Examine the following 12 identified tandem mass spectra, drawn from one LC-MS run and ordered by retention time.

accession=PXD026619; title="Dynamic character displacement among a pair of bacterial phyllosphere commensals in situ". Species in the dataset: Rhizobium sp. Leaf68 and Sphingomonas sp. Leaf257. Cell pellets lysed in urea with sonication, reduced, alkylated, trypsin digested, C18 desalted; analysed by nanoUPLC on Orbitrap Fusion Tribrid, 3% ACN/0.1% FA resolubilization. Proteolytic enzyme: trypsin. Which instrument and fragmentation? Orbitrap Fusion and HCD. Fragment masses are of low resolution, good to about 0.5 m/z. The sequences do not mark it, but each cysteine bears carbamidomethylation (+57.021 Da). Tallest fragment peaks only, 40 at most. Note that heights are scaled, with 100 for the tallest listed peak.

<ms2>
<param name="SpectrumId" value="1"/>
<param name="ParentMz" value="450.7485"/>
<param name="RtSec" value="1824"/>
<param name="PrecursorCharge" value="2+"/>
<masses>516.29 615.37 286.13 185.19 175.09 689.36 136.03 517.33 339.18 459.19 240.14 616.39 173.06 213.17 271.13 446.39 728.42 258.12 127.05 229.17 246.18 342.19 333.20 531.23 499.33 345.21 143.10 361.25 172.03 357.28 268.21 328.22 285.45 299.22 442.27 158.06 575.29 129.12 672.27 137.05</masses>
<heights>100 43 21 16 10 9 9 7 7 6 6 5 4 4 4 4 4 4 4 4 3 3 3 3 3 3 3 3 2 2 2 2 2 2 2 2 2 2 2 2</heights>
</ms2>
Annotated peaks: {"158.06": "y1-NH3", "173.06": "b2", "175.09": "y1", "229.17": "y2-NH3", "246.18": "y2", "258.12": "a3", "268.21": "b3-H2O", "286.13": "b3", "328.22": "y3-NH3", "345.21": "y3", "459.19": "y4", "499.33": "y5-NH3", "516.29": "y5", "517.33": "y5 isotope", "615.37": "y6", "616.39": "y6 isotope", "728.42": "y7"}
Leading candidate: GDLVGNVAR (high)
Precursor mass error: -0.0 ppm
Residues whose order the peaks leave open: G1-D2

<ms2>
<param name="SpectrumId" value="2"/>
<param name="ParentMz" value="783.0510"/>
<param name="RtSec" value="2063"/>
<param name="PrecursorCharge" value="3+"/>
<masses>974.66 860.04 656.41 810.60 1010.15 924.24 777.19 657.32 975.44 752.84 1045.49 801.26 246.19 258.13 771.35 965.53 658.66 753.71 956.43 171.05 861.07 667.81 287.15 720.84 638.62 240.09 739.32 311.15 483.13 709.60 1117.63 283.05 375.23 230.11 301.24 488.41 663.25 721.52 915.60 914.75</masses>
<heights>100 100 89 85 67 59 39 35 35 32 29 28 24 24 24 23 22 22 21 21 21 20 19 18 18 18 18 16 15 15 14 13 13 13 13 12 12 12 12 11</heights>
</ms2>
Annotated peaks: {"171.05": "b2", "230.11": "a3", "240.09": "b3-H2O", "246.19": "y2", "258.13": "b3", "311.15": "b4-H2O", "375.23": "y3", "483.13": "b6-H2O", "656.41": "y6", "657.32": "y6 isotope", "658.66": "y13 2+", "709.60": "y14 2+", "752.84": "y15 2+", "771.35": "y7", "777.19": "parent-H2O 3+", "810.60": "y16 2+", "860.04": "y17 2+", "924.24": "y18 2+", "956.43": "y9", "965.53": "y19-H2O 2+", "974.66": "y19 2+", "1010.15": "y20 2+", "1045.49": "y21 2+", "1117.63": "y23 2+"}
Leading candidate: IGSAATQVDSTSGTDGKDPAIEAR (high)
Precursor mass error: +0.5 ppm
Protein match: Efflux RND transporter periplasmic adaptor subunit (N4G62_18110, A0ABU5LW58)
Residues whose order the peaks leave open: S12-D15, G16-K17, P19-I21, A23-R24

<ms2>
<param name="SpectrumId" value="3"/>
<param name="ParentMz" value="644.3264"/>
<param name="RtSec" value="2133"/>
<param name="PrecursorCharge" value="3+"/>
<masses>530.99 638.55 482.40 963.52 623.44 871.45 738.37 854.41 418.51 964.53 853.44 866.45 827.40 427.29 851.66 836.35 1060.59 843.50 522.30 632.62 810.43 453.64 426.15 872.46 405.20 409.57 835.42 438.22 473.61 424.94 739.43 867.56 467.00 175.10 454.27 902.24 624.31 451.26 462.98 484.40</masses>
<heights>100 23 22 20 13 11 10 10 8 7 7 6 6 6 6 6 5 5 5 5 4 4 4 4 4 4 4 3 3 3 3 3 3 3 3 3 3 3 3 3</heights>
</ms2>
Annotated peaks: {"175.10": "y1", "426.15": "b4-NH3", "427.29": "b8-H2O 2+", "451.26": "y3", "482.40": "y8 2+", "530.99": "y9 2+", "623.44": "y5", "624.31": "y5 isotope", "638.55": "parent-H2O 3+", "738.37": "y6", "739.43": "y6 isotope", "851.66": "y15 2+", "853.44": "b8-H2O", "854.41": "b8-NH3", "866.45": "y7", "867.56": "y7 isotope", "871.45": "b8", "872.46": "b8 isotope", "963.52": "y8", "964.53": "y8 isotope", "1060.59": "y9"}
Leading candidate: QTGRPETTPPQDTAYLR (high)
Precursor mass error: +1.5 ppm
Protein match: M48 family metalloprotease (N4G62_09435, A0ABU5LQT5)
Residues whose order the peaks leave open: Q1-T2, G3-T8, T13-A14, Y15-L16

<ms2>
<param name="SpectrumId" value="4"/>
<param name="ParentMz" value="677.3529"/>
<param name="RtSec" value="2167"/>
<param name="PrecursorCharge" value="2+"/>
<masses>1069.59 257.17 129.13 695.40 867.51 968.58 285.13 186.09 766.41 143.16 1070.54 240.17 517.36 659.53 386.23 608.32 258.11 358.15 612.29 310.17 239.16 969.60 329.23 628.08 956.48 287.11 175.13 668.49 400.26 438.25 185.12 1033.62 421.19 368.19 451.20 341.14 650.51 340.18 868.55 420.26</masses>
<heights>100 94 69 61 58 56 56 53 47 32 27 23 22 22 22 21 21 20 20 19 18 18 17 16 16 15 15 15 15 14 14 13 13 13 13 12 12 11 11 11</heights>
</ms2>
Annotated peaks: {"129.13": "b2", "186.09": "b3", "257.17": "a4", "285.13": "b4", "310.17": "y2", "358.15": "a5", "368.19": "b5-H2O", "386.23": "b5", "420.26": "y3-H2O", "421.19": "y3-NH3", "438.25": "y3", "608.32": "y5", "668.49": "parent-H2O 2+", "695.40": "y6", "766.41": "y7", "867.51": "y8", "868.55": "y8 isotope", "968.58": "y9", "969.60": "y9 isotope", "1069.59": "y10", "1070.54": "y10 isotope"}
Leading candidate: GAGVTTTASGLQYK (high)
Precursor mass error: -1.7 ppm
Protein match: Peptidyl-prolyl cis-trans isomerase (N4G62_07040, A0ABU5LPW7)
Residues whose order the peaks leave open: G1-A2, G10-L11, Y13-K14

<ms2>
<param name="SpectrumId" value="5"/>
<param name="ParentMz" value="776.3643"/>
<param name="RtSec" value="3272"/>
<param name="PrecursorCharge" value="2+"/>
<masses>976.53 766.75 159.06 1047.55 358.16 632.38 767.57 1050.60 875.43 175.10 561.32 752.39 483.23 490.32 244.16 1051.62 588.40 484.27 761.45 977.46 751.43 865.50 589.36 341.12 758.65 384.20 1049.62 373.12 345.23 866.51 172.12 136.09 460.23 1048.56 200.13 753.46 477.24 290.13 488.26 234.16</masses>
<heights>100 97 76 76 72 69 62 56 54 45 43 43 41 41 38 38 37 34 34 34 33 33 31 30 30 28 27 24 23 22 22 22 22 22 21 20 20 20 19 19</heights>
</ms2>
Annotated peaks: {"175.10": "y1", "244.16": "b2", "290.13": "y2", "341.12": "b3-NH3", "358.16": "b3", "477.24": "a4", "488.26": "b4-NH3", "490.32": "y4", "561.32": "y5", "632.38": "y6", "761.45": "y7", "875.43": "y8", "976.53": "y9", "977.46": "y9 isotope", "1047.55": "y10", "1048.56": "y10 isotope"}
Leading candidate: WGNFATNEAATVDR (high)
Precursor mass error: +1.7 ppm
Protein match: RNA polymerase sigma factor RpoD (rpoD, A0A147J5I8)
Residues whose order the peaks leave open: W1-G2, T11-V12

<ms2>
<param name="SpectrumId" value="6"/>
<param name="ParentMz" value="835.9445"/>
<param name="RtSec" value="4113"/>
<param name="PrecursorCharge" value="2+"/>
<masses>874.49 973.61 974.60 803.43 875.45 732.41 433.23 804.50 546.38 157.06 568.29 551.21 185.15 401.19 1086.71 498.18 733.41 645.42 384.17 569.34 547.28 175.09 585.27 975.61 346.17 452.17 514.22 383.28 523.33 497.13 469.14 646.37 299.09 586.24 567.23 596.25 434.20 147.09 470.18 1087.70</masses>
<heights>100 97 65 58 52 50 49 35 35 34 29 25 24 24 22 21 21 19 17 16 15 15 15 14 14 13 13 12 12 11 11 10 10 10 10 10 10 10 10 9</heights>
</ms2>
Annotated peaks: {"157.06": "a2", "175.09": "y1", "185.15": "b2", "299.09": "b3", "346.17": "y3", "433.23": "y4", "434.20": "y4 isotope", "452.17": "b5-H2O", "546.38": "y5", "547.28": "y5 isotope", "567.23": "b6-H2O", "568.29": "b6-NH3", "585.27": "b6", "645.42": "y6", "646.37": "y6 isotope", "732.41": "y7", "733.41": "y7 isotope", "803.43": "y8", "804.50": "y8 isotope", "874.49": "y9", "875.45": "y9 isotope", "973.61": "y10", "974.60": "y10 isotope", "1086.71": "y11", "1087.70": "y11 isotope"}
Leading candidate: AINGNDIVAASVLSGNR (high)
Precursor mass error: -0.2 ppm
Residues whose order the peaks leave open: A1-I2, G4-D6, G15-N16

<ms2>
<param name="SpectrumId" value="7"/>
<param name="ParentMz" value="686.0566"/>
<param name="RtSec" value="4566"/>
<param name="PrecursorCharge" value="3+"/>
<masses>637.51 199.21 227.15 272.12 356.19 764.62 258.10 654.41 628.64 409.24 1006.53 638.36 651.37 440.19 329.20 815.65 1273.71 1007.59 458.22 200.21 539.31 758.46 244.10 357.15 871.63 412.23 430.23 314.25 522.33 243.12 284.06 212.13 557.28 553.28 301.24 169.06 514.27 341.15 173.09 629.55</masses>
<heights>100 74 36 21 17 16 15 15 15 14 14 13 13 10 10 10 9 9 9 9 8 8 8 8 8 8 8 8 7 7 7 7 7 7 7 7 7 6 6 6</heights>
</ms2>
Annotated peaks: {"199.21": "a2", "227.15": "b2", "272.12": "y2", "356.19": "b3", "409.24": "y3", "458.22": "y12 3+", "522.33": "y4", "553.28": "y9 2+", "557.28": "a6", "637.51": "y11 2+", "651.37": "y5", "764.62": "y6 or y14 2+", "815.65": "y15 2+ or b16-H2O 2+", "1006.53": "y8", "1007.59": "y8 isotope", "1273.71": "y11"}
Leading candidate: IIEATGVVPAVNQIELHPR (high)
Precursor mass error: +0.1 ppm
Residues whose order the peaks leave open: A4-V7, P9-A10, N12-I14, P18-R19

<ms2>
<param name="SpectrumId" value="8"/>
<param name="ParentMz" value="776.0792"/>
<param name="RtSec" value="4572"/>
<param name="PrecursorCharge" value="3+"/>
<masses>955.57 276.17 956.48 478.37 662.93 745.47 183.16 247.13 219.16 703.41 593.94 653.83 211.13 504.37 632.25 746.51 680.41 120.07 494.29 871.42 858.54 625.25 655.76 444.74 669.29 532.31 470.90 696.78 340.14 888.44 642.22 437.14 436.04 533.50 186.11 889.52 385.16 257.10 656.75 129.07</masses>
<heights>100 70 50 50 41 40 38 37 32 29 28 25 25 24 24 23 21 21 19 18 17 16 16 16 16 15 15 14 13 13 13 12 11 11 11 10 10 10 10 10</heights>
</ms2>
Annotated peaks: {"120.07": "imm(F)", "219.16": "a2", "247.13": "b2", "276.17": "y2", "385.16": "b4-H2O", "444.74": "b8 2+", "478.37": "y8 2+", "494.29": "b9 2+", "504.37": "y4", "532.31": "b5", "593.94": "b11 2+", "632.25": "y5", "745.47": "y6", "746.51": "y6 isotope", "858.54": "y7", "871.42": "b8-NH3", "888.44": "b8", "955.57": "y8", "956.48": "y8 isotope"}
Leading candidate: VFVGENQNVQAGQPLLQIDTR (fairly high)
Precursor mass error: +3.5 ppm
Protein match: HlyD family secretion protein (N4G62_05415, A0ABU5LNE6)
Residues whose order the peaks leave open: V1-F2, V3-E5, N6-N8, Q10-A11, G12-Q13, I18-D19, T20-R21

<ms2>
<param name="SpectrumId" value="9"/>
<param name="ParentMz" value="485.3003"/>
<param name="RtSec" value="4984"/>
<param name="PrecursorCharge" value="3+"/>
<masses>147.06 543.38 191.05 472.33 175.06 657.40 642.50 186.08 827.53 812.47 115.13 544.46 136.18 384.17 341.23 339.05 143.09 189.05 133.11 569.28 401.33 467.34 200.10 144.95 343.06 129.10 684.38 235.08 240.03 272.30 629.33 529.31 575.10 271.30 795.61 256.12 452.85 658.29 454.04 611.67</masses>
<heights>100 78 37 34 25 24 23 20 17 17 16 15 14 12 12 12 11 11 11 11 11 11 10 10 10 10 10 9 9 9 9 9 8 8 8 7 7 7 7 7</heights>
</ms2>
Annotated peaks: {"144.95": "b2 or y2 2+", "175.06": "y1", "271.30": "y2-NH3", "272.30": "y5 2+", "341.23": "b7-H2O 2+", "401.33": "y3", "472.33": "y4", "543.38": "y5", "544.46": "y5 isotope", "575.10": "b12-H2O 2+", "642.50": "y6", "812.47": "b8"}
Leading candidate: GSAQKLNLVAALIR (fairly high)
Precursor mass error: +1.0 ppm
Protein match: Large ribosomal subunit protein uL22 (rplV, A0ABU5LV94)
Residues whose order the peaks leave open: G1-L8

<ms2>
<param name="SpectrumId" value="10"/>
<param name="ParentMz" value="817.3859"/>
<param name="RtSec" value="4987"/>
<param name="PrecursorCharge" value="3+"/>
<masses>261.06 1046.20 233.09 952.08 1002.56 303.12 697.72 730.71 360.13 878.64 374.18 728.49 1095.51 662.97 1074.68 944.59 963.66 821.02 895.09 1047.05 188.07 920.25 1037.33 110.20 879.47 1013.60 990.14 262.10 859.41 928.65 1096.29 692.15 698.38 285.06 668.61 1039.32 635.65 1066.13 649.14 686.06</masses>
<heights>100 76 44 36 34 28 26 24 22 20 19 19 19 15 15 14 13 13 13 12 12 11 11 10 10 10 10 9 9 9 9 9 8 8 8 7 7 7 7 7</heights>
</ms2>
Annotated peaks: {"110.20": "imm(H)", "233.09": "a2", "261.06": "b2", "285.06": "y2-H2O", "303.12": "y2", "360.13": "b3", "374.18": "y3", "668.61": "y18 3+", "697.72": "y19 3+", "728.49": "y13 2+", "730.71": "y20 3+", "821.02": "y15 2+", "878.64": "y16 2+", "928.65": "y9", "952.08": "y17 2+", "1002.56": "y18 2+", "1039.32": "b19 2+", "1046.20": "y19 2+", "1074.68": "b20 2+", "1095.51": "y20 2+"}
Leading candidate: MEVSTFDNAHSFRPMAGVVAHF (fairly high)
Precursor mass error: +2.1 ppm
Protein match: Opacity protein (N4G62_08545, A0ABU5LQ67)
Residues whose order the peaks leave open: M1-E2, N8-A9, H10-R13, P14-V19, H21-F22

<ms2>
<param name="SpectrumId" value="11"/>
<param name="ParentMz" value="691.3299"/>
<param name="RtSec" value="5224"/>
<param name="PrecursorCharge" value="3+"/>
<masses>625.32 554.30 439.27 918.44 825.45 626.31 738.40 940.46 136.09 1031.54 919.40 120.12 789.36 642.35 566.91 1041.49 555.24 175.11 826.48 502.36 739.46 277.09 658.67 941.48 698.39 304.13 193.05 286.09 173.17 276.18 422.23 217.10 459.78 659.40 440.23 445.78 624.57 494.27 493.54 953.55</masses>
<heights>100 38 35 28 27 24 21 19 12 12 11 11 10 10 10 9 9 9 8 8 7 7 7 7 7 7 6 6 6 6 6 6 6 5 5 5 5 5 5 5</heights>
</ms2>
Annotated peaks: {"120.12": "imm(F)", "136.09": "imm(Y)", "175.11": "y1", "193.05": "a2", "276.18": "y2", "422.23": "y3-NH3", "439.27": "y3", "440.23": "y3 isotope", "459.78": "b9 2+", "554.30": "y4", "555.24": "y4 isotope", "566.91": "b11 2+", "624.57": "b12 2+", "625.32": "y5", "626.31": "y5 isotope", "642.35": "b7 or y11 2+", "738.40": "y6", "739.46": "y6 isotope", "789.36": "b8", "825.45": "y7", "826.48": "y7 isotope", "918.44": "b9", "919.40": "b9 isotope", "940.46": "y8", "941.48": "y8 isotope", "1031.54": "b10", "1041.49": "y9"}
Leading candidate: GYGAHGVFELTDSLADYTR (high)
Precursor mass error: +1.5 ppm
Protein match: Catalase (HKX05_19820, A0A7Y7QYC4)
Residues whose order the peaks leave open: G1-F8

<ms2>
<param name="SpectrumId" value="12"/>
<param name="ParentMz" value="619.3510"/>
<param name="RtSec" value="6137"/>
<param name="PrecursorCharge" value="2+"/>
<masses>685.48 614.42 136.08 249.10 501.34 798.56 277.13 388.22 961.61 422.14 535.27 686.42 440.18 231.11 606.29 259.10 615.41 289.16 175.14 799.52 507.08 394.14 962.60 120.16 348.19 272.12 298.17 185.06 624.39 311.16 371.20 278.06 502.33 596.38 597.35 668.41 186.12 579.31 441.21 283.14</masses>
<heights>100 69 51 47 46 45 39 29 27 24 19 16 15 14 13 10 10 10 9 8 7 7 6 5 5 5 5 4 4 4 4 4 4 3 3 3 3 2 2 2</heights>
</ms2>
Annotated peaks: {"120.16": "imm(F)", "136.08": "imm(Y)", "175.14": "y1", "249.10": "a2", "259.10": "b2-H2O", "272.12": "y2-NH3", "277.13": "b2", "289.16": "y2", "371.20": "y3-NH3", "388.22": "y3", "422.14": "b3-H2O", "440.18": "b3", "441.21": "b3 isotope", "501.34": "y4", "502.33": "y4 isotope", "535.27": "b4-H2O", "606.29": "b5-H2O", "614.42": "y5", "615.41": "y5 isotope", "624.39": "b5", "668.41": "y6-NH3", "685.48": "y6", "686.42": "y6 isotope", "798.56": "y7", "799.52": "y7 isotope", "961.61": "y8", "962.60": "y8 isotope"}
Leading candidate: EFYLALLVNR (high)
Precursor mass error: +0.6 ppm
Protein match: Succinate--CoA ligase [ADP-forming] subunit beta (sucC, A0A147IW44)
Residues whose order the peaks leave open: E1-F2